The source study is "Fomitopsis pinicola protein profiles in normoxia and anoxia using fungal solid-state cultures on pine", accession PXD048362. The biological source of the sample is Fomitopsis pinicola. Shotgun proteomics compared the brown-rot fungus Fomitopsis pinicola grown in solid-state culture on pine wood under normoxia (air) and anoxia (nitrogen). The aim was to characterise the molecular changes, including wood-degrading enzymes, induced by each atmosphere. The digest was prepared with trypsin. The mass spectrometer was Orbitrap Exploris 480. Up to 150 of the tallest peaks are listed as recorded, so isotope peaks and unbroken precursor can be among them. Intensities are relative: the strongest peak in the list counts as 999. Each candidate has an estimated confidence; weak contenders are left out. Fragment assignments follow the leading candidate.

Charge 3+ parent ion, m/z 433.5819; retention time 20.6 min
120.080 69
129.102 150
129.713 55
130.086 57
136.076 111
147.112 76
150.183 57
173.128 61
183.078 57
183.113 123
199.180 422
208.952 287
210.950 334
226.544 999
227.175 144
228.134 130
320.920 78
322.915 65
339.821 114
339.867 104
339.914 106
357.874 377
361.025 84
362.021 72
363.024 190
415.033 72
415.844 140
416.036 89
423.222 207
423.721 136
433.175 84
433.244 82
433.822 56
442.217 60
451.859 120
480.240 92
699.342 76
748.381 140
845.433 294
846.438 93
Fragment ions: a2+ = 199.180, y7+ = 845.433, y7++ = 423.222, y1-H2O+ = 129.102, b2+ = 227.175, y6+ = 748.381, y7++ iso1 = 423.721, y7+ iso1 = 846.438, y8++ = 480.240, y1+ = 147.112, y1-NH3+ = 130.086
Peptide call: IILNPSEEQKK
Estimated probability: 0.99
Chemical formula: C57H99N15O19
Calculated monoisotopic mass: 1297.7242 Da
Mass error: -0.2 ppm
Matched intensity: 30%
Backbone bonds with an ion: 5 of 10